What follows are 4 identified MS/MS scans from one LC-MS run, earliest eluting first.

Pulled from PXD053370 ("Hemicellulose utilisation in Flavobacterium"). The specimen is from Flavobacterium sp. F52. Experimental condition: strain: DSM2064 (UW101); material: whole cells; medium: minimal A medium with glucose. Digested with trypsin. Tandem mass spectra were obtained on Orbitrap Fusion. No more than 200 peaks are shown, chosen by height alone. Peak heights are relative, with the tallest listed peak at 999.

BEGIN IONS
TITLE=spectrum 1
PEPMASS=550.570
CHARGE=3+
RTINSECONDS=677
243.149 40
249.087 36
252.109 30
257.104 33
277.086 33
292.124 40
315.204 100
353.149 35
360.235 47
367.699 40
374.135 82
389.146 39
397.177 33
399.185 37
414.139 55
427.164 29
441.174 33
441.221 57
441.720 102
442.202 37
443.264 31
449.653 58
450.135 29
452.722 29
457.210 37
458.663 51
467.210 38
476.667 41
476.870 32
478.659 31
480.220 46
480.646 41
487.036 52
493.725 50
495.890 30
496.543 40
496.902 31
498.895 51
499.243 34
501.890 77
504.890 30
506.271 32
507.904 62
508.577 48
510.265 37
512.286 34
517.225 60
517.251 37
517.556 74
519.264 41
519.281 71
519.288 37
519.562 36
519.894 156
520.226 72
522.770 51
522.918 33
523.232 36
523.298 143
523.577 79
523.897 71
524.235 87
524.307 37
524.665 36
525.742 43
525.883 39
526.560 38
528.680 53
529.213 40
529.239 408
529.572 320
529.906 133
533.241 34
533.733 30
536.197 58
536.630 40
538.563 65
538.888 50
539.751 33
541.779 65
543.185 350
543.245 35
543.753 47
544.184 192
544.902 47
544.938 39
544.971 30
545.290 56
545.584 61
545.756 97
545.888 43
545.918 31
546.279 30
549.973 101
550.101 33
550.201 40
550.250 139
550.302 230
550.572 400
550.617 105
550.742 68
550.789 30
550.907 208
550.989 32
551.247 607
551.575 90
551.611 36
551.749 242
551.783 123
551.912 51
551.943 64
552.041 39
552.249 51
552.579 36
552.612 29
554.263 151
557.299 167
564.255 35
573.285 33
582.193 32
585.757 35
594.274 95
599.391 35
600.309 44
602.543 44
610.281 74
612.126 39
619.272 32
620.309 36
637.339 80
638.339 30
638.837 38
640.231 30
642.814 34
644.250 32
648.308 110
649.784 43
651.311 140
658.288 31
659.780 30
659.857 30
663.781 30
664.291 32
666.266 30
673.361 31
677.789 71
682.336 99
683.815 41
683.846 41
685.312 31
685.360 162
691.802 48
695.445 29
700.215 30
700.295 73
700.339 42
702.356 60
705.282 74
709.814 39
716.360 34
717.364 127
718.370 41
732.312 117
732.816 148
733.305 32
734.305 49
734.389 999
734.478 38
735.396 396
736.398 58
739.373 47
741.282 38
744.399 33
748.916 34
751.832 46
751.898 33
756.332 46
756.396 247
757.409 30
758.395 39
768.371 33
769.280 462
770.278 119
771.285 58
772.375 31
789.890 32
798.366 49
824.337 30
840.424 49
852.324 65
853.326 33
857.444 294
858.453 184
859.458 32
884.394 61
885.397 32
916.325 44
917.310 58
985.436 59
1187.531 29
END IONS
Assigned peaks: 360.235 = y3 +GKR, 523.298 = y4 +Y, 637.339 = y5 +N, 734.389 = y6 +P, 367.699 = y6++, 441.221 = y7++ +M(+15.99), 554.263 = y9++ +PE, 751.832 = y12++ +HEE, 414.139 = b3 +M(+15.99)HE, 543.185 = b4 +E, 640.231 = b5 +P, 769.280 = b6 +E, 916.325 = b7 +M(+15.99), 458.663 = b7++, 506.271 = y4-NH3, 620.309 = y5-NH3, 717.364 = y6-NH3, 545.756 = y9-NH3++, 610.281 = y10-NH3++, 705.282 = b6-CH4SO, 449.653 = b7-H2O++, 257.104 = a2, 741.282 = a6, 529.239 = prec-CH4SO+++, 544.902 = prec-NH3+++, 550.572 = prec+++, 374.135 = internal PEM(+15.99), 529.572 = prec-CH4SO+++ M+1, 529.906 = prec-CH4SO+++ M+2, 544.184 = b4 M+1, 638.339 = y5 M+1, 718.370 = y6-NH3 M+1, 735.396 = y6 M+1, 736.398 = y6 M+2, 770.278 = b6 M+1, 771.285 = b6 M+2
Candidates, best first:
1) M(+15.99)HEEPEM(+15.99)PNYGKR 0.99
PTMs: oxidation on M1 and oxidation on M7
Backbone bonds with an ion: 9 of 12
Order not fixed by the main ion series: H2-E3, G11-R13
Another precursor seems to contribute: EITAQNQPAK (2+), giving 315.204 = y3, 557.299 = y5, 685.360 = y6, 756.396 = y7, 857.444 = y8

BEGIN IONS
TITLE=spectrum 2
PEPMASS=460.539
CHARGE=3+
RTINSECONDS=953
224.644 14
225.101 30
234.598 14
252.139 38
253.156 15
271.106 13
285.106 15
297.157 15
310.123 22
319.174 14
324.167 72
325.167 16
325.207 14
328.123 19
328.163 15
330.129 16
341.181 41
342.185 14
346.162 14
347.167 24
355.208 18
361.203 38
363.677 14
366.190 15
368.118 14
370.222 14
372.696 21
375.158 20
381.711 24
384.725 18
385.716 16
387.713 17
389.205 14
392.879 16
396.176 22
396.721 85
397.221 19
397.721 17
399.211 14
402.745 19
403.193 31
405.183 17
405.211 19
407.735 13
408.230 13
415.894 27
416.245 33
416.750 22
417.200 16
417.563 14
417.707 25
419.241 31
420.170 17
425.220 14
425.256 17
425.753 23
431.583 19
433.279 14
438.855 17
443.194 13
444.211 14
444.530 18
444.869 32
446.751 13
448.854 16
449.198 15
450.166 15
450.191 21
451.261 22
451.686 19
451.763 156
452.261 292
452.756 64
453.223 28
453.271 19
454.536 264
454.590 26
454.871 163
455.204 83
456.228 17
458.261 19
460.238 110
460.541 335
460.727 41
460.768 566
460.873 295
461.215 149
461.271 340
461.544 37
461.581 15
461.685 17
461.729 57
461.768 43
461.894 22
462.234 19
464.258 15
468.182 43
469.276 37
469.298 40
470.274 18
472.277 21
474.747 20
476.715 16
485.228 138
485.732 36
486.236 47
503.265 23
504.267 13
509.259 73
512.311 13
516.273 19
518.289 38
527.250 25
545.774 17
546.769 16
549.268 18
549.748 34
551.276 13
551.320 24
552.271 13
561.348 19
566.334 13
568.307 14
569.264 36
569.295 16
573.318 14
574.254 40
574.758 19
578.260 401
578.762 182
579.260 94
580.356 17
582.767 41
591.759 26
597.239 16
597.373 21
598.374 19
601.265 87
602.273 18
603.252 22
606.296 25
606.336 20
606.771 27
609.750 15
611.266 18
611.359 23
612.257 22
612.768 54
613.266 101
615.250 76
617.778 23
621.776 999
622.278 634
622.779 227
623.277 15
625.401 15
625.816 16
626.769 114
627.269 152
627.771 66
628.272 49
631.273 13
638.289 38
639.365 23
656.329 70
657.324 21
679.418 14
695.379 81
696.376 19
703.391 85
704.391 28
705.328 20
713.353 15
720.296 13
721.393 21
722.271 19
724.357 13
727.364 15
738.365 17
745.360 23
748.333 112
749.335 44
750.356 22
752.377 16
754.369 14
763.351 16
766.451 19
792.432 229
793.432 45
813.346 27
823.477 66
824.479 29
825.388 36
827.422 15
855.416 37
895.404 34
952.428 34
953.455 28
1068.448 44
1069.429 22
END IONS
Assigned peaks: 347.167 = y3 +GDR, 503.265 = y4 +R, 252.139 = y4++, 485.228 = y8++, 549.748 = y9++ +E, 578.260 = y10++ +G, 621.776 = y11++ +S, 225.101 = b2 +HS, 468.182 = b5 +GEG, 234.598 = b5++, 615.250 = b6 +F, 603.252 = b11++, 601.265 = y5-NH3, 748.333 = y6-NH3, 895.404 = y7-NH3, 952.428 = y8-NH3, 476.715 = y8-NH3++, 569.264 = y10-H2O++, 612.768 = y11-H2O++, 613.266 = y11-NH3++, 450.166 = b5-H2O, 597.239 = b6-H2O, 454.536 = prec-H2O+++, 460.541 = prec+++, 454.871 = prec-H2O+++ M+1, 455.204 = prec-H2O+++ M+2, 460.873 = prec+++ M+1, 485.732 = y8++ M+1, 504.267 = y4 M+1, 578.762 = y10++ M+1, 579.260 = y10++ M+2, 602.273 = y5-NH3 M+1, 622.278 = y11++ M+1, 622.779 = y11++ M+2, 623.277 = y11++ M+3, 749.335 = y6-NH3 M+1
Candidates, best first:
1) HSGEGFFDRGDR 0.99
PTMs: none
Backbone bonds with an ion: 9 of 11
Order not fixed by the main ion series: F7-D8, G10-D11

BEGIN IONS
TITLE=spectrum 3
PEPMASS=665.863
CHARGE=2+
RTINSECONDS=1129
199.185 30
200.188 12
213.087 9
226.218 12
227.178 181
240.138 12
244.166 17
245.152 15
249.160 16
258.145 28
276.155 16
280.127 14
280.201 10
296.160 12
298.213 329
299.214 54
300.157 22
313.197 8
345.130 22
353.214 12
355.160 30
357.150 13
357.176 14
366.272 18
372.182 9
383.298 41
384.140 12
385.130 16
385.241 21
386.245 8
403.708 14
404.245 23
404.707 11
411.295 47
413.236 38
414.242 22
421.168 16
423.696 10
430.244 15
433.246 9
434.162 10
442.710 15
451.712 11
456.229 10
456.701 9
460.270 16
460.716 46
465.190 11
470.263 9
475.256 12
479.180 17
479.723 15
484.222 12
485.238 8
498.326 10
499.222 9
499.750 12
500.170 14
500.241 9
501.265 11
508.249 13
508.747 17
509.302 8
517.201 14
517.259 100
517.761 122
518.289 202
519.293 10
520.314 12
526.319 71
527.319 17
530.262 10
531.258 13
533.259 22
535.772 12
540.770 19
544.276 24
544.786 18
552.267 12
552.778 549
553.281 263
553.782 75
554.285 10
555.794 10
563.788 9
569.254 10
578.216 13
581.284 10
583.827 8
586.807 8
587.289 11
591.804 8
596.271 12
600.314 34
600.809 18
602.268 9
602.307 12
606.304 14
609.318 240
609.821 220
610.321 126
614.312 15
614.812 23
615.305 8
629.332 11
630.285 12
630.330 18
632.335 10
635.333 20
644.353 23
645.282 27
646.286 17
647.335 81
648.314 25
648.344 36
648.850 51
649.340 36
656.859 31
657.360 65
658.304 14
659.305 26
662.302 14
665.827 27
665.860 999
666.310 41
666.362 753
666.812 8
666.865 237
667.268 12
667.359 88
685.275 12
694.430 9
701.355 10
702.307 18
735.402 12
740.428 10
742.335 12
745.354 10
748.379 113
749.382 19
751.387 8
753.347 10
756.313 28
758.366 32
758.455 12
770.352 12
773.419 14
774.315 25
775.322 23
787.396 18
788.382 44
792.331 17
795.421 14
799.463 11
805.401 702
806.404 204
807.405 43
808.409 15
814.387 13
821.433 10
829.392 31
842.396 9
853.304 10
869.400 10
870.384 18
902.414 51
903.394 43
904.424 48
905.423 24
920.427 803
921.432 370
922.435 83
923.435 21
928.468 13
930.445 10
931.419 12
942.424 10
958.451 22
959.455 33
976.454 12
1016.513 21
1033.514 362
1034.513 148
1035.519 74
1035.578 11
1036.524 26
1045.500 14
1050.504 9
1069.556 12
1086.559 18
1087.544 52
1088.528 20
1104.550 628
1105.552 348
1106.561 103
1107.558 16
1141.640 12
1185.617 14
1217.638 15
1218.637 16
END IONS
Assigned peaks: 276.155 = y2 +EK, 533.259 = y4 +QE, 662.302 = y5 +E, 976.454 = y8 +EGK, 1104.550 = y9 +K, 552.778 = y9++, 1217.638 = y10 +I, 609.318 = y10++, 227.178 = b2 +LI, 258.145 = y2-H2O, 645.282 = y5-NH3, 829.392 = y7-H2O, 958.451 = y8-H2O, 479.723 = y8-H2O++, 1086.559 = y9-H2O, 1087.544 = y9-NH3, 544.276 = y9-NH3++, 600.314 = y10-H2O++, 656.859 = prec-H2O++, 657.360 = prec-NH3++, 665.860 = prec++, 553.281 = y9++ M+1, 553.782 = y9++ M+2, 554.285 = y9++ M+3, 609.821 = y10++ M+1, 610.321 = y10++ M+2, 646.286 = y5-NH3 M+1, 666.362 = prec++ M+1, 666.865 = prec++ M+2, 1105.552 = y9 M+1, 1106.561 = y9 M+2, 1107.558 = y9 M+3, 1218.637 = y10 M+1
Candidates, best first:
1) LIKEGKEQEEK 0.95
PTMs: none
Backbone bonds with an ion: 6 of 10
Order not fixed by the main ion series: E4-K6, Q8-E9, E10-K11

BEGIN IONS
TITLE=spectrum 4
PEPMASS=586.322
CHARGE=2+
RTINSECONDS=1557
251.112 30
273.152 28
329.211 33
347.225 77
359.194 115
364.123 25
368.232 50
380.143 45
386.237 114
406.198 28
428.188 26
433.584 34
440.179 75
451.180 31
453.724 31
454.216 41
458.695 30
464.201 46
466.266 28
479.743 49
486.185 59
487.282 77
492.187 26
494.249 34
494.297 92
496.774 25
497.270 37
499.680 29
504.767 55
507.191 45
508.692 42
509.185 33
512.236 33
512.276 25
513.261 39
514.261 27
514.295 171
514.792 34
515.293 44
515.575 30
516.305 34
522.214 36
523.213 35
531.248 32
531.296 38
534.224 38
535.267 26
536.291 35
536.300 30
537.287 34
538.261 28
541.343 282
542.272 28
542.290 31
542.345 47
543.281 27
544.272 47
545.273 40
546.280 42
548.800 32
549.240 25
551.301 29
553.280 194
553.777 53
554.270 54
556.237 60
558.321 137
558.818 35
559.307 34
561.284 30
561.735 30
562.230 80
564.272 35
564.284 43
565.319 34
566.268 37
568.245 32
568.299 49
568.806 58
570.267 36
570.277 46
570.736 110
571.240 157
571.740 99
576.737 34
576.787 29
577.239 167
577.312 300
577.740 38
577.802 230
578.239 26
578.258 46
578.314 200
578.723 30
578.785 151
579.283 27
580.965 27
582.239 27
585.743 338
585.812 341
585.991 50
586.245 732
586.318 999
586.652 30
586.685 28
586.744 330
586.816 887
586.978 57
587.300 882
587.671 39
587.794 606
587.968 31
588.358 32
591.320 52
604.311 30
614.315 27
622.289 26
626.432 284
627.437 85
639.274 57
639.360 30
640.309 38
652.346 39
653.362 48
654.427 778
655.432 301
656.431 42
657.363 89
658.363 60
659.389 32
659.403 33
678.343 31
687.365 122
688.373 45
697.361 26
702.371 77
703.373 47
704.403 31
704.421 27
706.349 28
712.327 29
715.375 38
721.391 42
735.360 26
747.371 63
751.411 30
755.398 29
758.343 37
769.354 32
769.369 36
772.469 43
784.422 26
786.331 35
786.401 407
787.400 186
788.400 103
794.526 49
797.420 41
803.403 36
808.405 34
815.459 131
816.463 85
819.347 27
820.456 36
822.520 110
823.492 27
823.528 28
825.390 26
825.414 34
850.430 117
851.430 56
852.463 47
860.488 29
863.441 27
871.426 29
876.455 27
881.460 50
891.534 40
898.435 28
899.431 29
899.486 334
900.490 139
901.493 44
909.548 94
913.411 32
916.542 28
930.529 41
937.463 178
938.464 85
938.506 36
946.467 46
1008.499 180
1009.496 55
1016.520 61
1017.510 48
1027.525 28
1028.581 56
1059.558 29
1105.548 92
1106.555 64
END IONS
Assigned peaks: 347.225 = y3 +LSK, 494.297 = y4 +F, 657.363 = y5 +Y, 786.401 = y6 +E, 899.486 = y7 +I, 514.295 = y8++ +K, 273.152 = b3 +GSK, 386.237 = b4 +I, 678.343 = b6 +EY, 825.414 = b7 +F, 938.506 = b8 +L, 513.261 = b9++ +S, 639.360 = y5-H2O, 769.369 = y6-NH3, 881.460 = y7-H2O, 548.800 = y9-H2O++, 368.232 = b4-H2O, 497.270 = b5-H2O, 1008.499 = b9-NH3, 797.420 = a7, 577.312 = prec-H2O++, 577.802 = prec-NH3++, 586.318 = prec++, 406.198 = internal IEY, 440.179 = internal EYF, 658.363 = y5 M+1, 787.400 = y6 M+1, 788.400 = y6 M+2, 900.490 = y7 M+1, 901.493 = y7 M+2, 1009.496 = b9-NH3 M+1
Candidates, best first:
1) GSKIEYFLSK 0.99
PTMs: none
Backbone bonds with an ion: 8 of 9
Order not fixed by the main ion series: G1-S2
Another precursor seems to contribute: RITIGLPASYEAKPDK (3+), giving 359.194 = y3, 541.343 = b5, 558.321 = y5, 654.427 = b6, 687.365 = y6, 822.520 = b8, 850.430 = y7, 909.548 = b9, 937.463 = y8, 1105.548 = y10